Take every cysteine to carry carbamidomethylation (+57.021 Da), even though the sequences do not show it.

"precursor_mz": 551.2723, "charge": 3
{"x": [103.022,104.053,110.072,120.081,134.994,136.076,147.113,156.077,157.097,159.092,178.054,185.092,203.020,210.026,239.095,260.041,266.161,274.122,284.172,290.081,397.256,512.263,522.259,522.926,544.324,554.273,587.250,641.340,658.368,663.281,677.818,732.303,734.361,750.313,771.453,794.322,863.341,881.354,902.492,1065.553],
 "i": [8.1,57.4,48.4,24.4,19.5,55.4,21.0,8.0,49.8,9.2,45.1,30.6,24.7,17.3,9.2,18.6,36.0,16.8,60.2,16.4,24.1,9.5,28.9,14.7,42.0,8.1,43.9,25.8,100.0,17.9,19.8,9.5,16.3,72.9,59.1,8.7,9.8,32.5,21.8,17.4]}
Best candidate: SPLCEYMINFIHK
Est. probability: 99%
Close rivals: none in contention
Modifications: only the fixed ones
Mass error: +3.2 ppm
Share of listed intensity explained: 84%
Backbone bonds with an ion: 11 of 12
Protein match: Transcriptional enhancer factor TEF-3 (TEAD4, Q15561)
Residues the ladder does not order: C4-E5
Interpreted peaks:
- immonium M, 104.053
- immonium H, 110.072
- immonium F, 120.081
- immonium Y, 136.076
- y1, 147.113
- a2, 157.097
- b2, 185.092
- y2-H2O, 266.161
- internal-LC, 274.122
- y2, 284.172
- internal-CE, 290.081
- y3, 397.256
- internal-NFIH, 512.263
- y12³⁺, 522.259
- y4, 544.324
- b5, 587.250
- y5-NH3, 641.340
- y5, 658.368
- internal-PLCEY, 663.281
- y10²⁺, 677.818
- b6-H2O, 732.303
- y11²⁺, 734.361
- b6, 750.313
- y6, 771.453
- internal-PLCEYM, 794.322
- b7-H2O, 863.341
- b7, 881.354
- y7, 902.492
- y8, 1065.553

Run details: The specimen is from Homo sapiens. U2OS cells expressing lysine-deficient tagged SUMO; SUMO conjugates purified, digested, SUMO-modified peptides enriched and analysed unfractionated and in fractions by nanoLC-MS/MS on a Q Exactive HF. Sample conditions: strain: U2OS; material: cells; method: Q Exactive HF; fraction: F6. Digestion of the proteins employed trypsin. The fragments were produced by HCD.